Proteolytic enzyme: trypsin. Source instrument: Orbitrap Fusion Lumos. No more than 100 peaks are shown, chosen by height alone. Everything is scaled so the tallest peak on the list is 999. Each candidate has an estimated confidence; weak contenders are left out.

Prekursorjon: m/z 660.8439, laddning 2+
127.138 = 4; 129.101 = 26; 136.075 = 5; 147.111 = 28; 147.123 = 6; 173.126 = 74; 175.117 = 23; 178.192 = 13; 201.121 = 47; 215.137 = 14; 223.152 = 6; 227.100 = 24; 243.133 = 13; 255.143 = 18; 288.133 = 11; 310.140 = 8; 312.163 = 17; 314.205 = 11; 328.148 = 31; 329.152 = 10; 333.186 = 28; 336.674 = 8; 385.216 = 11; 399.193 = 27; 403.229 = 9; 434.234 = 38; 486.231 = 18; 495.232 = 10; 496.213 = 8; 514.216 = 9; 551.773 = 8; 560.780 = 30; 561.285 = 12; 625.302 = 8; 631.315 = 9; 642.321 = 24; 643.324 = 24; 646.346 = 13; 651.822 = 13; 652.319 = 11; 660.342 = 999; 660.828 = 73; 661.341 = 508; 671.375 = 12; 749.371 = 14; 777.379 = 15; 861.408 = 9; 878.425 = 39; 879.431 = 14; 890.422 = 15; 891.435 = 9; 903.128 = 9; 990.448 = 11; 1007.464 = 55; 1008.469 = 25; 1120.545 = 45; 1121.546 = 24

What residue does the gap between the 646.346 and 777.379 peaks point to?
Subtraction gives 131.033, which matches the residue mass of methionine (M) (131.040).

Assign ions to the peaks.
147.111 [y1 +K]; 403.229 [y3 +QQ]; 646.346 [y5 +KD]; 777.379 [y6 +M]; 878.425 [y7 +T]; 1007.464 [y8 +E]; 1120.545 [y9 +I]; 560.780 [y9++]; 201.121 [b2 +SI]; 314.205 [b3 +I]; 129.101 [y1-H2O]; 385.216 [y3-H2O]; 861.408 [y7-NH3]; 990.448 [y8-NH3]; 495.232 [y8-H2O++]; 551.773 [y9-H2O++]; 173.126 [a2]; 651.822 [precursor-H2O++]; 215.137 [int(IE-CO)]; 243.133 [int(IE)]; 561.285 [y9++ 13C]; 652.319 [precursor-H2O++ 13C]; 879.431 [y7 13C]; 1008.469 [y8 13C]; 1121.546 [y9 13C]

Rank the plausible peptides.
{"SIIETMKDQQK": "very strong, 99%"}

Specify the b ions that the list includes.
b2 and b3.

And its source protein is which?
SH3 domain-containing kinase-binding protein 1 (SH3KBP1, Q96B97), residues 621 to 631.

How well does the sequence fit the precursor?
The m/z calculates to 660.8450, so the error is -1.7 ppm.

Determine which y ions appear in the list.
y1, y3, y5, y6, y7, y8 and y9.